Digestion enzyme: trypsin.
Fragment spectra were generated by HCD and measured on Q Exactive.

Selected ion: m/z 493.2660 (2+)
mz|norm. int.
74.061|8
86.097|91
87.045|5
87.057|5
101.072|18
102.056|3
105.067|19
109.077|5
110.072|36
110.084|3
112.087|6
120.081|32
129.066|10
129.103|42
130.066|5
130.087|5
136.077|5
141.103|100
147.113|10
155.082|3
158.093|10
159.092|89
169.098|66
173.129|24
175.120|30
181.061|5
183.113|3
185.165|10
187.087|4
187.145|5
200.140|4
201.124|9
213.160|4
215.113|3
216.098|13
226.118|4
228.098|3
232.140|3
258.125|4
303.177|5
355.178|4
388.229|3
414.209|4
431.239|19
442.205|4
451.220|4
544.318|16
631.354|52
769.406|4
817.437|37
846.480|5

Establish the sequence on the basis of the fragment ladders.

The precursor appears at m/z 493.2660 with charge 2+; its neutral mass is 984.517 Da.

y ladder (C-terminus first), start = water + proton (19.018):
y1 175.120: +156.102 = R
y2 232.140: +57.020 = G
y3 303.177: +71.037 = A
y4 431.239: +128.062 = Q
y5 544.318: +113.079 = L/I
y6 631.354: +87.036 = S
y7 817.437: +186.083 = W
The whole peptide (MH+) lies 168.09 above the last y ion, matching a gap that fits A + P (order open)

b-ion series, N-terminus onward, starting at 1.007 (a proton):
b2 169.098: +168.091 = a gap that fits A + P (order open)
b3 355.178: +186.080 = W
b4 442.205: +87.027 = S

Result: <168.091>WSLQAGR, incomplete where a mass is shown. Each L may be isoleucine.

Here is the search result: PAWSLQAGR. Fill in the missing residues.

168.091 Da is PA, whose residues add up to 168.090.
Total: 984.514 Da calculated, 984.517 Da from the precursor.

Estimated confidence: 0.99
Fragment annotation: 141.103 [a2] | 86.097 [L/I immonium] | 159.092 [W immonium] | 169.098 [b2] | 631.354 [y6] | 817.437 [y7] | 175.120 [y1] | 173.129 [int(SL-CO)] | 431.239 [y4] | 101.072 [Q immonium] | 544.318 [y5] | 129.066 [int(AG)] | 158.093 [y1-NH3] | 201.124 [int(SL)] | 112.087 [R-NH3 immonium] | 303.177 [y3] | 258.125 [int(AW)] | 414.209 [y4-NH3] | 355.178 [b3] | 442.205 [b4] | 232.140 [y2] | 183.113 [int(SL-H2O)] | 215.113 [y2-NH3]